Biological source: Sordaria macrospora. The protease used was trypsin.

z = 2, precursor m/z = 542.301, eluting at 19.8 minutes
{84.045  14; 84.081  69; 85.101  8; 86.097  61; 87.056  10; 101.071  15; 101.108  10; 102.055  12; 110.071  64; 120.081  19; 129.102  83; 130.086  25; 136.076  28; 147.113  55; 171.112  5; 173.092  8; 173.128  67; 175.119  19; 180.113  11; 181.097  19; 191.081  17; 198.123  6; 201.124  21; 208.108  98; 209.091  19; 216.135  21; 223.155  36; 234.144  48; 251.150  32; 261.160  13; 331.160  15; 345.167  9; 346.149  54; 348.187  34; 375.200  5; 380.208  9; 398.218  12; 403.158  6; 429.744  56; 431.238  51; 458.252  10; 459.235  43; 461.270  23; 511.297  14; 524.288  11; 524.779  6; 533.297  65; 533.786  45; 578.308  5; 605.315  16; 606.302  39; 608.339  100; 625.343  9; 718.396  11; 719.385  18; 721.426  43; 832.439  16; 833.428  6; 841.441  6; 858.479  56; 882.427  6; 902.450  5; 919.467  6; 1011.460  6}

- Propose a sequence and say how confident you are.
  1. QPHIFLNSK (confidence 99%)

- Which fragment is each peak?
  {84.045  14 [imm. Q-NH3]; 84.081  69 [imm. K-NH3]; 85.101  8 [unknown]; 86.097  61 [imm. L/I]; 87.056  10 [imm. N]; 101.071  15 [a1]; 101.108  10 [imm. K]; 102.055  12 [unknown]; 110.071  64 [imm. H]; 120.081  19 [imm. F]; 129.102  83 [y1-H2O]; 130.086  25 [y1-NH3]; 136.076  28 [unknown]; 147.113  55 [y1]; 171.112  5 [unknown]; 173.092  8 [unknown]; 173.128  67 [unknown]; 175.119  19 [unknown]; 180.113  11 [unknown]; 181.097  19 [unknown]; 191.081  17 [unknown]; 198.123  6 [a2]; 201.124  21 [unknown]; 208.108  98 [b2-H2O]; 209.091  19 [b2-NH3]; 216.135  21 [y2-H2O]; 223.155  36 [int HI-CO]; 234.144  48 [y2]; 251.150  32 [int HI]; 261.160  13 [int IF]; 331.160  15 [y3-NH3]; 345.167  9 [b3-H2O]; 346.149  54 [b3-NH3]; 348.187  34 [y3]; 375.200  5 [int FLN]; 380.208  9 [unknown]; 398.218  12 [int HIF]; 403.158  6 [unknown]; 429.744  56 [y7 2+]; 431.238  51 [unknown]; 458.252  10 [b4-H2O]; 459.235  43 [b4-NH3]; 461.270  23 [y4]; 511.297  14 [unknown]; 524.288  11 [unknown]; 524.779  6 [unknown]; 533.297  65 [p-H2O 2+]; 533.786  45 [p-NH3 2+]; 578.308  5 [unknown]; 605.315  16 [b5-H2O]; 606.302  39 [b5-NH3]; 608.339  100 [y5]; 625.343  9 [unknown]; 718.396  11 [b6-H2O]; 719.385  18 [b6-NH3]; 721.426  43 [y6]; 832.439  16 [b7-H2O]; 833.428  6 [b7-NH3]; 841.441  6 [unknown]; 858.479  56 [y7]; 882.427  6 [unknown]; 902.450  5 [unknown]; 919.467  6 [unknown]; 1011.460  6 [unknown]}

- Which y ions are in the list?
  y1, y2, y3, y4, y5, y6 and y7.

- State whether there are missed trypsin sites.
  There are none.

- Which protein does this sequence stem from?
  Small ribosomal subunit protein uS17 N-terminal domain-containing protein (SMACR_02834, A0A8S8ZVD6), residues 16 to 24.

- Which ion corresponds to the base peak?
  At m/z 608.339 the ion is y5, which denotes the last 5 residues (FLNSK), charge 1+.